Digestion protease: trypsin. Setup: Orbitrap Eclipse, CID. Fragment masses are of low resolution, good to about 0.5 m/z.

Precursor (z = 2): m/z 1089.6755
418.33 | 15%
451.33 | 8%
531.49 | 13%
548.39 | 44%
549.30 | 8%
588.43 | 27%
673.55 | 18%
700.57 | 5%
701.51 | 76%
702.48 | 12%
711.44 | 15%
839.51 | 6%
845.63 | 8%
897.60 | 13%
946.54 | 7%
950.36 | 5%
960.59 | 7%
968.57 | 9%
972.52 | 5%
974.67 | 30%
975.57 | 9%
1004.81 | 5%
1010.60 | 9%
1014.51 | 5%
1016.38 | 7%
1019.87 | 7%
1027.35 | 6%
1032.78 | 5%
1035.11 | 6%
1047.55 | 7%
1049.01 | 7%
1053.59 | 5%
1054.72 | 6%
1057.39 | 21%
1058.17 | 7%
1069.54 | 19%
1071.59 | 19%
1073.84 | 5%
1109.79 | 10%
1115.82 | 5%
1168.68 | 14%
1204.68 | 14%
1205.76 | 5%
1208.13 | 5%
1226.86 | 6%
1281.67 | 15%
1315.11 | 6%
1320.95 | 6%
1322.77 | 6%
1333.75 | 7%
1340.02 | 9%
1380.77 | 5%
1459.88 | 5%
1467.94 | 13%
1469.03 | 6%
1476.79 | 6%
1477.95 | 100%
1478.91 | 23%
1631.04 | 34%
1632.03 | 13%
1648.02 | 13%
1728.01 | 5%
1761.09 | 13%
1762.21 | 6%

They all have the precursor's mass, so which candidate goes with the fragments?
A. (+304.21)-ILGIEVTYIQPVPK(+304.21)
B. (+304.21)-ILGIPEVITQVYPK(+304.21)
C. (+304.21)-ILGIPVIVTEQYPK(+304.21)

The answer is C. Matched fragment ions of the b and y series: 11 for A, 14 for B and 23 for C.

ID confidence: high, 99%
Explained peaks: 1477.95 is y_10, 701.51 is b_4, 548.39 is y_2, 1631.04 is b_12, 588.43 is b_3, 1478.91 is y_10+i, 1069.54 is y_6, 673.55 is a_4, 1281.67 is y_8, 418.33 is b_1, 711.44 is y_3, 1168.68 is y_7, 1632.03 is b_12+i, 531.49 is b_2, 1467.94 is b_11, 897.60 is b_6, 1761.09 is y_13, 1648.02 is y_12, 702.48 is b_4+i, 1109.79 is b_8, 1010.60 is b_7, 1340.02 is b_10, 968.57 is y_5, 451.33 is y_1, 549.30 is y_2+i, 1469.03 is b_11+i, 1762.21 is y_13+i, 839.51 is y_4, 1380.77 is y_9, 1728.01 is b_13, 1459.88 is y_10-H2O